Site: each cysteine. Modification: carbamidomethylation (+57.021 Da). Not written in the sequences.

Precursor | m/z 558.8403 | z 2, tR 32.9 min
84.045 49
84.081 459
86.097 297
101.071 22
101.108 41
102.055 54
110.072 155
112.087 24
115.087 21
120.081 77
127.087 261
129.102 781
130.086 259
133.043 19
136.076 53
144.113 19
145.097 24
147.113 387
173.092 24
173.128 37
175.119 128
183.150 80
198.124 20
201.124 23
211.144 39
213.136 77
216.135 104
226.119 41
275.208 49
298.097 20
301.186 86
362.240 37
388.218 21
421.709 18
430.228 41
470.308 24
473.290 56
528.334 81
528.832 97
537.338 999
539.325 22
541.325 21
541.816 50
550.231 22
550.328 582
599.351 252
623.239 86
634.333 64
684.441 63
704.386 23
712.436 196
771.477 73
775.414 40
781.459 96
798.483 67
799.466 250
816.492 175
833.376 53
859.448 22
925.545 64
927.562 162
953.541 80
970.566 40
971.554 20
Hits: {"RLTVELSK[Carbamyl]K": "very likely, 90%"}
Molecular formula: C48H89N15O15
Calculated monoisotopic mass: 1115.6663 Da
Error: -0.2 ppm
Share of listed intensity explained: 53%
Cleavages seen: 5 of 8
Precursor neutral mass: 1115.666 Da
Order taken from the database: R1-V4
Peak labels: 147.113 (y1) | 470.308 (b4) | 599.351 (b5) | 712.436 (b6) | 799.466 (b7) | 970.566 (b8) | 129.102 (y1-H2O) | 130.086 (y1-NH3) | 301.186 (y2-NH3) | 388.218 (y3-NH3) | 781.459 (b7-H2O) | 953.541 (b8-NH3) | 684.441 (a6) | 550.328 (prec-NH3^2+) | 84.045 (imm E-H2O) | 84.081 (imm K-NH3) | 86.097 (imm L/I) | 101.108 (imm K) | 102.055 (imm E) | 112.087 (imm R-NH3)

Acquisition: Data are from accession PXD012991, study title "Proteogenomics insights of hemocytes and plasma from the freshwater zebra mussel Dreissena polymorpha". Sampled organism(s): Dreissena polymorpha. Proteins run briefly into SDS-PAGE, excised as a single band, trypsin digested; peptides analysed by LC-MS/MS on a Q Exactive HF. The proteins were cleaved with trypsin.